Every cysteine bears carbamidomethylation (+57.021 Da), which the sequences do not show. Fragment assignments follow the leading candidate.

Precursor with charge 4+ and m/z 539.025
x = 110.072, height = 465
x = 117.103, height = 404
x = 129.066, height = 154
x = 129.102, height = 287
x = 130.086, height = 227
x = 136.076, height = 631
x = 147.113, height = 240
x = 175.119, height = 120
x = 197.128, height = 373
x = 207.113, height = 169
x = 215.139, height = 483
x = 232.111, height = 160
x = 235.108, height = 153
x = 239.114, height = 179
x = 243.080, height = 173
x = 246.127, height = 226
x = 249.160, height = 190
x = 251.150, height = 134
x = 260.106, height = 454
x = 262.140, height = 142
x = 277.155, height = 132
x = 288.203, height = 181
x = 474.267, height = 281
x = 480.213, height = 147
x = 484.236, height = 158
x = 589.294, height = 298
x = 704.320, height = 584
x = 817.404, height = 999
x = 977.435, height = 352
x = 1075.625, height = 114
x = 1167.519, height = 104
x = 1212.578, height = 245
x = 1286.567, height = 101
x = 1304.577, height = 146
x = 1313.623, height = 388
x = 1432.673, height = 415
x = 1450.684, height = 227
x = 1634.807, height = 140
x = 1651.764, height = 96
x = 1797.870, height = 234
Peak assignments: y1 = 147.113, y2 = 262.140, y4 = 480.213, y10 = 1212.578, y11 = 1313.623, y12 = 1450.684, y12 3+ = 484.236, y14 = 1634.807, y15 = 1797.870, y1-H2O = 129.102, y1-NH3 = 130.086, y12-H2O = 1432.673, a2 = 215.139, immonium H = 110.072, immonium Y = 136.076
Peptide matches:
1. EIIYALHTHNIRPDSMDK, probability 90%
Theoretical neutral mass: 2152.0735 Da | Share of listed intensity explained: 41% | Cleavages seen: 8 of 17 | Protein: Protein NipSnap (LOC118274524, A0A2H1VIT7) | Protein positions: 58-75 | Neutral mass: 2152.071 Da | Stretches of unproven order: E1-I3, A5-L6, H9-D14, S15-M16

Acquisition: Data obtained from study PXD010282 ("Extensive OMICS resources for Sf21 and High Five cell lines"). Organisms in this study: Spodoptera frugiperda and Trichoplusia ni. Conditions of this sample: strain: Sf21; material: cells; extract: tryptic peptides, high pH reversed-phase prefractionated; method: MaxQuant Andromeda peak list, HCD FTMS. The protease here was trypsin. The peak lists were processed by MaxQuant, which moves fragments of known charge to their 1+ m/z.